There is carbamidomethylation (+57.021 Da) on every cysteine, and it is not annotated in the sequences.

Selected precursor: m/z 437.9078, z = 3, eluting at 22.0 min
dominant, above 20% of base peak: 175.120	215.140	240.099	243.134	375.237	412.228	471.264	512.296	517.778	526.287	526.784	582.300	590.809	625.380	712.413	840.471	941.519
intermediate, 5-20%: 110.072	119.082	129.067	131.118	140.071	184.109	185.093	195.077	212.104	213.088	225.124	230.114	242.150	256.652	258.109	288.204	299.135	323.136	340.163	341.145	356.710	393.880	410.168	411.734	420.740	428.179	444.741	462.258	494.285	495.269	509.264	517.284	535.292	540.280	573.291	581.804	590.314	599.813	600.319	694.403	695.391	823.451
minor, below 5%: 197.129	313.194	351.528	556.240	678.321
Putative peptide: LQ(+0.98)QTQSLHSLR
ID confidence: strong, 90%
Not ruled out: LQQ(+0.98)TQSLHSLR [very weak, 10%]
Monoisotopic mass: 1310.6943 Da | Precursor error: +5.6 ppm | Bonds covered: 10 of 10 | Species: Homo sapiens | Neutral mass: 1310.702 Da
Peak annotations for the leading candidate:
- 110.072: imm H
- 175.120: y1+
- 212.104: internal-QT-H2O
- 215.140: a2+
- 225.124: b2-H2O+
- 230.114: internal-QT
- 243.134: b2+
- 256.652: y4++
- 258.109: internal-Q(+0.98)Q
- 288.204: y2+
- 313.194: y5++
- 356.710: y6++
- 375.237: y3+
- 411.734: y7-H2O++
- 412.228: y7-NH3++
- 420.740: y7++
- 462.258: y8-H2O++
- 471.264: y8++
- 494.285: y4-H2O+
- 495.269: y4-NH3+
- 512.296: y4+
- 526.287: y9-H2O++
- 526.784: y9-NH3++
- 535.292: y9++
- 590.809: y10-H2O++
- 599.813: y10++
- 600.319: y10++ 13C
- 625.380: y5+
- 694.403: y6-H2O+
- 695.391: y6-NH3+
- 712.413: y6+
- 823.451: y7-NH3+
- 840.471: y7+
- 941.519: y8+

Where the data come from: Organism: Homo sapiens. Cleavage enzyme: trypsin. Tandem mass spectra were obtained by HCD.